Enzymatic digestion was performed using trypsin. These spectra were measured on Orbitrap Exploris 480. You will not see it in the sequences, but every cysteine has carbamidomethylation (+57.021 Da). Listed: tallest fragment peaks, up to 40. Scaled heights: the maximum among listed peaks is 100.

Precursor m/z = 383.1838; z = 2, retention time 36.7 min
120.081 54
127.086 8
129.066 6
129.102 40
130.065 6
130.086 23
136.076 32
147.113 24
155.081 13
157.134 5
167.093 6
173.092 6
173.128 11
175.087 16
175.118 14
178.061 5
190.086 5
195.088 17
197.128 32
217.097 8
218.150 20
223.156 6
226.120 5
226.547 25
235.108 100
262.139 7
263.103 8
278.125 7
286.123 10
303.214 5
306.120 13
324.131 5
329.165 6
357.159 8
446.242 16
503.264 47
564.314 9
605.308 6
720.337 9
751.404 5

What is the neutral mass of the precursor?
The neutral mass is 764.353 Da, from (m/z − 1.00728) × 2.

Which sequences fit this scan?
DFGPMAK
P(correct): 0.95

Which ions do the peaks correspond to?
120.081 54 imm(F)
127.086 8 int(GP-CO)
129.066 6 n/a
129.102 40 y1-H2O
130.065 6 n/a
130.086 23 y1-NH3
136.076 32 n/a
147.113 24 y1
155.081 13 int(GP)
157.134 5 n/a
167.093 6 n/a
173.092 6 n/a
173.128 11 n/a
175.087 16 n/a
175.118 14 n/a
178.061 5 n/a
190.086 5 n/a
195.088 17 n/a
197.128 32 n/a
217.097 8 n/a
218.150 20 y2
223.156 6 n/a
226.120 5 n/a
226.547 25 n/a
235.108 100 a2
262.139 7 n/a
263.103 8 b2
278.125 7 n/a
286.123 10 int(GPM)
303.214 5 n/a
306.120 13 n/a
324.131 5 n/a
329.165 6 n/a
357.159 8 int(GPMA)
446.242 16 y4
503.264 47 y5
564.314 9 n/a
605.308 6 n/a
720.337 9 n/a
751.404 5 n/a

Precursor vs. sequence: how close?
The deviation from the calculated m/z of 383.1836 is +0.4 ppm.

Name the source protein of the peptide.
Sodium:proton antiporter (CBS1_03170, A0ABX5QR47), residues 215 to 221.

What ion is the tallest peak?
Assignment for m/z 235.108: a2, i.e. the first 2 residues (DF), charge 1+, minus CO.

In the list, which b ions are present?
b2.